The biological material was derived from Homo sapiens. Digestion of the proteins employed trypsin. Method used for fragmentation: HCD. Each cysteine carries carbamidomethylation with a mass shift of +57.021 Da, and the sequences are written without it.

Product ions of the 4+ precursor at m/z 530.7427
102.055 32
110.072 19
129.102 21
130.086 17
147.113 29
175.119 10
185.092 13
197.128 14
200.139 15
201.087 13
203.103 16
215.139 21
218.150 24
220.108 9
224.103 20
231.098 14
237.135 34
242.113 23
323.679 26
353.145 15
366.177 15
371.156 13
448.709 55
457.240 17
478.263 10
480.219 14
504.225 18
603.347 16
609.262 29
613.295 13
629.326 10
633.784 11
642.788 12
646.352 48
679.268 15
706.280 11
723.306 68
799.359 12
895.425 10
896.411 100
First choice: VHENENIGTTEPGEHQ(+0.98)EAK (secure)
Modifications: deamidation on Q16 | Error: -1.7 ppm | Cleavages seen: 11 of 18 | Organism: Homo sapiens | Precursor neutral mass: 2118.942 Da
Fragment ions: 102.055 -> immonium E, 110.072 -> immonium H, 129.102 -> y1-H2O, 130.086 -> y1-NH3, 147.113 -> y1, 185.092 -> internal-TT-H2O, 200.139 -> y2-H2O, 201.087 -> internal-EA, 203.103 -> internal-TT, 218.150 -> y2, 231.098 -> internal-TE, 237.135 -> b2, 366.177 -> b3, 448.709 -> y8 2+, 480.219 -> b4, 504.225 -> y9-H2O 2+, 609.262 -> b5, 613.295 -> y5, 633.784 -> y12-H2O 2+, 642.788 -> y12 2+, 679.268 -> internal-PGEHQ(+0.98)E, 706.280 -> b6-NH3, 723.306 -> b6, 799.359 -> y7, 896.411 -> y8